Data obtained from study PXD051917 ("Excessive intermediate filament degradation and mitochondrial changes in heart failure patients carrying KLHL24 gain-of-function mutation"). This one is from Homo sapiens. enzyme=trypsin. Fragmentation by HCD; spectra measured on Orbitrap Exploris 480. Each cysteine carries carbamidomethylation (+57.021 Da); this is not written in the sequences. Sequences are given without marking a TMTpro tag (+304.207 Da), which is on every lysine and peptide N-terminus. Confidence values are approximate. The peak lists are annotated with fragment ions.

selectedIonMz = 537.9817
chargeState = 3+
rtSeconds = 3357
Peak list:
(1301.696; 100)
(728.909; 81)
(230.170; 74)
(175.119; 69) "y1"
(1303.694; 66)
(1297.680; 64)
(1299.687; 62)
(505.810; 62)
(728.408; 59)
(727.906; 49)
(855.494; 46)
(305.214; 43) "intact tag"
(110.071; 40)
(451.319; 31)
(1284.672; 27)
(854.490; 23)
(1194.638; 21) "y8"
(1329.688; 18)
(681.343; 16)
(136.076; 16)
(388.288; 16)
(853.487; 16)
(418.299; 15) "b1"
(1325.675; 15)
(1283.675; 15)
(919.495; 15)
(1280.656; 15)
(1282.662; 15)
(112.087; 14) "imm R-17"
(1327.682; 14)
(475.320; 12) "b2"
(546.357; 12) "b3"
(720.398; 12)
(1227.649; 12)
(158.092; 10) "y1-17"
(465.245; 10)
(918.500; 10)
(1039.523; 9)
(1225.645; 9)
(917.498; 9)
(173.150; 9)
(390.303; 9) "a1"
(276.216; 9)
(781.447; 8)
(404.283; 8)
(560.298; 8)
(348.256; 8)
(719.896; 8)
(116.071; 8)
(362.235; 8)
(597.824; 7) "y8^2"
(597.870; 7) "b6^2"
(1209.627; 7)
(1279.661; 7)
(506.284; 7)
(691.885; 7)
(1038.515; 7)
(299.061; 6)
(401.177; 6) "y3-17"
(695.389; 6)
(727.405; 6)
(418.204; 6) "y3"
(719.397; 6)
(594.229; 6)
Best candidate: LGASEKNER - 90%
Calculated monoisotopic mass: 1610.9237 Da; Error: -0.3 ppm; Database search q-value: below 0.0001; Source protein: DnaJ homolog subfamily C member 1 (DNAJC1, Q96KC8); Protein's organism: Homo sapiens; Measured neutral mass: 1610.923 Da; Residues whose order the peaks leave open: S4-K6, N7-E8